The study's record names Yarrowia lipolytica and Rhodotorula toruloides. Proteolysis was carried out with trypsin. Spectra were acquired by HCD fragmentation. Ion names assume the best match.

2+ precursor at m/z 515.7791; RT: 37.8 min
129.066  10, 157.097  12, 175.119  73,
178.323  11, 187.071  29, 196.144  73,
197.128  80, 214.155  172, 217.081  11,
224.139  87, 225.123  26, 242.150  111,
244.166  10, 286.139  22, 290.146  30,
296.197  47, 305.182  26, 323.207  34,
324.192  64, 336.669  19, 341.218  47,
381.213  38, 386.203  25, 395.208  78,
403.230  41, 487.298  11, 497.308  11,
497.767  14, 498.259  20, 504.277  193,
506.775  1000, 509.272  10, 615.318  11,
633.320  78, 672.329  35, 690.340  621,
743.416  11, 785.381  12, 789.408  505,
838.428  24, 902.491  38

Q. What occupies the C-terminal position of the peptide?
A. R, that is, arginine.

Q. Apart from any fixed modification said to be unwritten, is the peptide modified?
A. Nope.

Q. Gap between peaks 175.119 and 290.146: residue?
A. They sit 115.027 apart, and that matches aspartate (D) (residue mass 115.027).

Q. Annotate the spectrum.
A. y1 +R 175.12 | y2 +D 290.15 | y3 +L 403.23 | y4 +T 504.28 | y5 +E 633.32 | y6 +G 690.34 | y7 +V 789.41 | y7++ 395.21 | y8 +L 902.49 | b2 +QL 242.15 | b3 +V 341.22 | y3-NH3 386.20 | y6-H2O 672.33 | y6-H2O++ 336.67 | b2-H2O 224.14 | b2-NH3 225.12 | b3-H2O 323.21 | b3-NH3 324.19 | b4-NH3 381.21 | b5-H2O 509.27 | b8-H2O 838.43 | a2 214.16 | p-H2O++ 506.78 | internal VG 157.10 | internal GE 187.07 | internal VGE 286.14

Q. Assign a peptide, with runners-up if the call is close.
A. QLVGETLDR, 99%

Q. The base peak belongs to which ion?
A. For m/z 506.775, the assignment is p-H2O++: the whole peptide after loss of water.